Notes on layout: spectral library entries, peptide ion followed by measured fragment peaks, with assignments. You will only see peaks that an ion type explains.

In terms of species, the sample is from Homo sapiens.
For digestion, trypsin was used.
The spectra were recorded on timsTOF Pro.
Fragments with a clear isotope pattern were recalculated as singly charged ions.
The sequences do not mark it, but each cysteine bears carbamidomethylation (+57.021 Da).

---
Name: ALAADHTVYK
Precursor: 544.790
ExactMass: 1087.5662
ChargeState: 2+
ions:
  310.174: 8  # y2
  395.169: 7  # internal AADH
  409.238: 6  # y3
  452.730: 21  # y8^2
  510.292: 14  # y4
  647.354: 33  # y5
  680.341: 5  # b7
  762.379: 24  # y6
  779.403: 16  # b8
  833.417: 70  # y7
  886.447: 17  # y8-H2O
  904.455: 100  # y8
  942.463: 5  # b9
  1017.533: 19  # y9
  1088.578: 48  # precursor
Match probability: 99%

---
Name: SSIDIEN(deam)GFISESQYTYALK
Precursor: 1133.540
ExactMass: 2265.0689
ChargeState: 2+
ions:
  331.232: 6  # y3
  403.181: 33  # b4
  488.271: 17  # a5
  494.297: 11  # y4
  498.256: 10  # b5-H2O
  516.266: 27  # b5
  595.346: 10  # y5
  627.299: 12  # b6-H2O
  645.311: 19  # b6
  758.409: 12  # y6
  817.361: 14  # b8
  946.416: 6  # b9-H2O
  964.434: 11  # b9
  973.501: 12  # y8
  1077.515: 7  # b10
  1102.547: 11  # y9
  1189.578: 39  # y10
  1302.666: 16  # y11
  1621.780: 7  # y14
  1750.828: 16  # y15
  1863.914: 10  # y16
  2092.030: 6  # y18
  2266.083: 100  # precursor
Match probability: 95%